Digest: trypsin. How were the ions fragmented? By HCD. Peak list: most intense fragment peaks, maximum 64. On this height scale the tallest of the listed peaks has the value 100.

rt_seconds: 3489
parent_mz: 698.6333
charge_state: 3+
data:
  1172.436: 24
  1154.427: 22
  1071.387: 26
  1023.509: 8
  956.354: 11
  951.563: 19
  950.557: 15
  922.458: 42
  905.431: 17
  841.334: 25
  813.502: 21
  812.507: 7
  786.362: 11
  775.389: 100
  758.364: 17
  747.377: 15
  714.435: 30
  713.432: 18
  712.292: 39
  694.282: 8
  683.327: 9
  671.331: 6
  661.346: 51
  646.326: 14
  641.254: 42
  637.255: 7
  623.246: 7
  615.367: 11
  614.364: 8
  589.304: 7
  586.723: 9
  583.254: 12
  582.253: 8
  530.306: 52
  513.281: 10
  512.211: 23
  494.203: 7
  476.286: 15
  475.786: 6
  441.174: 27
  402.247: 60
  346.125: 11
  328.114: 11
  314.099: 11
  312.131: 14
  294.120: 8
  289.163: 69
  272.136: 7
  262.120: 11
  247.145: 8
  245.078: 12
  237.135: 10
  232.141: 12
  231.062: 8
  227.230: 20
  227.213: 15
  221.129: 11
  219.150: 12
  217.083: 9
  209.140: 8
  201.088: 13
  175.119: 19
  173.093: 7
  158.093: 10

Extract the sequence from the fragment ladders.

Taking the precursor at m/z 698.6333 with its charge of 3+, we get a neutral mass of 2092.878 Da.

y ions in order from the C-terminus, measured from water plus a proton (19.018):
y1 175.119: +156.101 = R
y2 232.141: +57.022 = G
y3 289.163: +57.022 = G
y4 402.247: +113.084 = L/I
y5 530.306: +128.059 = Q
y6 661.346: +131.040 = M
y7 775.389: +114.043 = N
y8 922.458: +147.069 = F
y9 1023.509: +101.051 = T
The whole peptide (MH+) lies 1070.38 above the last y ion, matching an unassigned stretch

b series from the N-terminal end, starting value H+ (1.007):
b? 312.131: +311.124 = an unassigned stretch
b? 441.174: +129.043 = E
b? 512.211: +71.037 = A
b? 641.254: +129.043 = E
b? 712.292: +71.038 = A
b? 841.334: +129.042 = E
b? 956.354: +115.020 = D
b? 1071.387: +115.033 = D
b? 1172.436: +101.049 = T

Partial sequence: {311.124}EAEAEDDTFNMQLGGR. L stands for leucine or isoleucine, which have the same mass.

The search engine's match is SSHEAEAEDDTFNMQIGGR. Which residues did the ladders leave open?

311.124 = SSH (calculated 311.123)
Whole peptide: calculated 2092.876 Da, measured 2092.878.

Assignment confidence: confident, 99%
Fragment assignments: 158.093 is y1-NH3 | 173.093 is internal EA-CO | 175.119 is y1 | 201.088 is internal EA | 217.083 is internal DT | 231.062 is internal DD | 232.141 is y2 | 245.078 is internal ED | 262.120 is internal FN | 272.136 is y3-NH3 | 289.163 is y3 | 294.120 is b3-H2O | 312.131 is b3 | 402.247 is y4 | 441.174 is b4 | 494.203 is b5-H2O | 512.211 is b5 | 513.281 is y5-NH3 | 530.306 is y5 | 586.723 is b11²⁺ | 623.246 is b6-H2O | 641.254 is b6 | 661.346 is y6 | 694.282 is b7-H2O | 712.292 is b7 | 758.364 is y7-NH3 | 775.389 is y7 | 841.334 is b8 | 905.431 is y8-NH3 | 922.458 is y8 | 956.354 is b9 | 1023.509 is y9 | 1071.387 is b10 | 1154.427 is b11-H2O | 1172.436 is b11